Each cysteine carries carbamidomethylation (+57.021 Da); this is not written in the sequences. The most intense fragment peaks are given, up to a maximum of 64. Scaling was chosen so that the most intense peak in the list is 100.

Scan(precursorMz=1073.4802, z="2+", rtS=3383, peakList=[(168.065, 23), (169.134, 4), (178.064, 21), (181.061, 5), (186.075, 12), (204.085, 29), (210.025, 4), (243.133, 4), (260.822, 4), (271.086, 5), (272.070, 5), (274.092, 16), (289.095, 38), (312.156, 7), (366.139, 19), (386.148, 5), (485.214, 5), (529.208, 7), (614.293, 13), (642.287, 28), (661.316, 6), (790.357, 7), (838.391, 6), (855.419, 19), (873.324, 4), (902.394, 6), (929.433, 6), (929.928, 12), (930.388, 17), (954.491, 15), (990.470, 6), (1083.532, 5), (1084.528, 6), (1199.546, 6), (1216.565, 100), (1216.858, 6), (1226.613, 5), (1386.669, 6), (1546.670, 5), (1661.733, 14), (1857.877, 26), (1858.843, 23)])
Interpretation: CQPVDCGIPESIENGKVED
Estimated confidence: probable, 90%
Modifications: only the fixed ones
Calculated monoisotopic mass: 2144.9354 Da
Explained intensity: 55%
Bond coverage: 8 of 18
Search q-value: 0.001
Taxon: Homo sapiens
Specificity: one end was not made by the enzyme
Order taken from the database: C1-Q2, D5-C6, G7-I8, P9-E10, S11-I12, N14-D19
Peak identities:
243.13 int. IE
271.09 b2-H2O+
272.07 b2-NH3+
289.10 b2+
312.16 int. PVD
386.15 b3+
485.21 b4+
529.21 int. PVDCG
642.29 int. PVDCGI
661.32 y6+
790.36 y7+
929.43 y17++
929.93 y17++ iso1
930.39 b8+
990.47 y9+
1199.55 y11-NH3+
1216.57 y11+
1386.67 y13+
1661.73 y15+
1857.88 y17+

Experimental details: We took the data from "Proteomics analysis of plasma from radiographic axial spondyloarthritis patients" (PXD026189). Source organism: Homo sapiens. Conditions of this sample: material: depleted plasma; time: baseline; treatment: none (pre-treatment); clinical group: axial spondyloarthritis, non-responder. Proteolysis: trypsin. The measurements were made on Q Exactive HF.